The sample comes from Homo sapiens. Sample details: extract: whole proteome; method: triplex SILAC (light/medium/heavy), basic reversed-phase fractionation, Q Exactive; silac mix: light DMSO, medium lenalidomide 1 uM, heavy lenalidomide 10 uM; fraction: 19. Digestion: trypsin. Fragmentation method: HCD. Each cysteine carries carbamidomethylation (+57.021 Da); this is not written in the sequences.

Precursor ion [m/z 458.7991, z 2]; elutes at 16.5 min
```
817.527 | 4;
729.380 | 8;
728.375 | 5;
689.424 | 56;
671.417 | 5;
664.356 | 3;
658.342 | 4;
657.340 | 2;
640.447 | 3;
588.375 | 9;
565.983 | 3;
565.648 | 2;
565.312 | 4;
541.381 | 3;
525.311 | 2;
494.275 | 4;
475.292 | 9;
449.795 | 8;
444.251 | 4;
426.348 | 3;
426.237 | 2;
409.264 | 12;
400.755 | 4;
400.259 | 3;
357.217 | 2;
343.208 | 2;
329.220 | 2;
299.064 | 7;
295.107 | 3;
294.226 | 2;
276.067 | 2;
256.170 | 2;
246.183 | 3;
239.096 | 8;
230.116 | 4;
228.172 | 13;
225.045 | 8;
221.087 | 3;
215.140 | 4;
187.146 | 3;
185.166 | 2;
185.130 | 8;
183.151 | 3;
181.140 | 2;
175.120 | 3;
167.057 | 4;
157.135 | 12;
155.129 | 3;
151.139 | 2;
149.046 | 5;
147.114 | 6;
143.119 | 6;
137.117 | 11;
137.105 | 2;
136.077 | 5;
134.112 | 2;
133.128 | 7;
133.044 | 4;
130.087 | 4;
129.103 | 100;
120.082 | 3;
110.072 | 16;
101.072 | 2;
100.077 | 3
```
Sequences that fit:
* VKTITQVK 99%
Calculated monoisotopic mass: 915.5753 Da | Intensity explained: 56% | Protein: Nucleoprotein TPR (TPR, P12270) | Location: 1428-1435 | Measured neutral mass: 915.584 Da | Residues the ladder does not order: T5-Q6
Fragment annotation:
| m/z | ion |
|---|---|
| 147.114 | y1 |
| 246.183 | y2 |
| 475.292 | y4 |
| 588.375 | y5 |
| 689.424 | y6 |
| 817.527 | y7 |
| 409.264 | y7(2+) |
| 228.172 | b2 |
| 329.220 | b3 |
| 671.417 | b6 |
| 129.103 | y1-H2O |
| 130.087 | y1-NH3 |
| 357.217 | y3-NH3 |
| 400.259 | y7-H2O(2+) |
| 400.755 | y7-NH3(2+) |
| 449.795 | prec-H2O(2+) |
| 444.251 | int(TITQ) |
| 101.072 | Imm-Q |